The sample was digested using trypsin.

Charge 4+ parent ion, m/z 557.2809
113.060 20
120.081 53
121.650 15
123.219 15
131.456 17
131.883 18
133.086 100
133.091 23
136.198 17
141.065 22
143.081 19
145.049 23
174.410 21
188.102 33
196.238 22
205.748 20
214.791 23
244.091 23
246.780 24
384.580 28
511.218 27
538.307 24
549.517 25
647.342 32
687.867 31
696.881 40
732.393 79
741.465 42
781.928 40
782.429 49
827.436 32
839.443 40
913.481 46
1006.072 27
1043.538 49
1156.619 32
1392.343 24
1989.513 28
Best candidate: NTGEFDVAVHLHTDVETTLK
Probability correct: 90%
PTMs: none | Calculated mass: 2225.0964 Da | Bonds covered: 7 of 19 | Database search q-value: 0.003 | Measured neutral mass: 2225.094 Da
Peak assignments: Imm-F = 120.081 | a2 = 188.102 | y11 2+ = 647.342 | y12-H2O 2+ = 687.867 | y12 2+ = 696.881 | y13 2+ = 732.393 | y14 2+ = 781.928 | y14 2+ 13C = 782.429 | y15 2+ = 839.443 | y9 = 1043.538 | y10 = 1156.619